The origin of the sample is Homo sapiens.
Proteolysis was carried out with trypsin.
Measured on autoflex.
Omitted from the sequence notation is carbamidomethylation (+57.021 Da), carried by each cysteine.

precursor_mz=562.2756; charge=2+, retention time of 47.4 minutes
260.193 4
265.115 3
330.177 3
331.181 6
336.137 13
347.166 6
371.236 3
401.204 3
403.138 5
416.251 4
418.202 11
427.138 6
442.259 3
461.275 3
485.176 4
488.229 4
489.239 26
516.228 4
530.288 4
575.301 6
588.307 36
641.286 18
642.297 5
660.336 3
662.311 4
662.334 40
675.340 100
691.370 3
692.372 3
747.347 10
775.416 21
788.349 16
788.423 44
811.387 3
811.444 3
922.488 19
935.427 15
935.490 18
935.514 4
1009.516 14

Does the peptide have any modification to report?
No modifications to list.

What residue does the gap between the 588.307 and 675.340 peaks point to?
The spacing of 87.033 matches serine (S), whose residue mass is 87.032.

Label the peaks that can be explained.
347.166 y3, 418.202 y4, 489.239 y5, 588.307 y6, 675.340 y7, 788.423 y8, 935.490 y9, 336.137 b3

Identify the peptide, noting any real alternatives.
GMFLSVAAGDR
Estimated confidence: near certain

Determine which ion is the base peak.
m/z 675.340: y7, the last 7 residues (SVAAGDR), charge 1+.

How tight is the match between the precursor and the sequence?
Compared with the calculated m/z (562.2819), the error amounts to -11.1 ppm.